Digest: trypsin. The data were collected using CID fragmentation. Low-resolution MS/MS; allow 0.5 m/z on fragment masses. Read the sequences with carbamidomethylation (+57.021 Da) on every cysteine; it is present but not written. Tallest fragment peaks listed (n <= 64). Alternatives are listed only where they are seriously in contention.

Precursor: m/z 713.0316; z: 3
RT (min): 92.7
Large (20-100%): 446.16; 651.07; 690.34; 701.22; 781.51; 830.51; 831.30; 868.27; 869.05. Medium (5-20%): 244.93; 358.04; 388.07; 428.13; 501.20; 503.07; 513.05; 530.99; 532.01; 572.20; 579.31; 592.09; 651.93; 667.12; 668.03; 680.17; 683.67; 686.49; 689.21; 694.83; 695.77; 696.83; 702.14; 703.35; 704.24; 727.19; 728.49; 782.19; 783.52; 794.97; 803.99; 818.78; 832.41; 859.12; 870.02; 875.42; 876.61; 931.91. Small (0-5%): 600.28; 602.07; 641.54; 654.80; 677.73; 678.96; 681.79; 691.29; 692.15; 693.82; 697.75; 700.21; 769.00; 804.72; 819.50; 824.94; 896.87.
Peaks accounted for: y3+ at 388.07, y4+ at 501.20, y5+ at 572.20, y6+ at 701.22, y15++ at 803.99, y16++ at 896.87, b5+ at 530.99, b16++ at 818.78, b17++ at 875.42, b18++ at 931.91, b5-H2O+ at 513.05, y6+ isotope at 702.14
Proposed sequence: SSLGWAIDSDFGSLEALIQK - probable, 90%
Calculated monoisotopic mass: 2136.0739 Da
Cleavages seen: 7 of 19
Measured neutral mass: 2136.073 Da
Residues whose order the peaks leave open: S1-G4, A6-L14, Q19-K20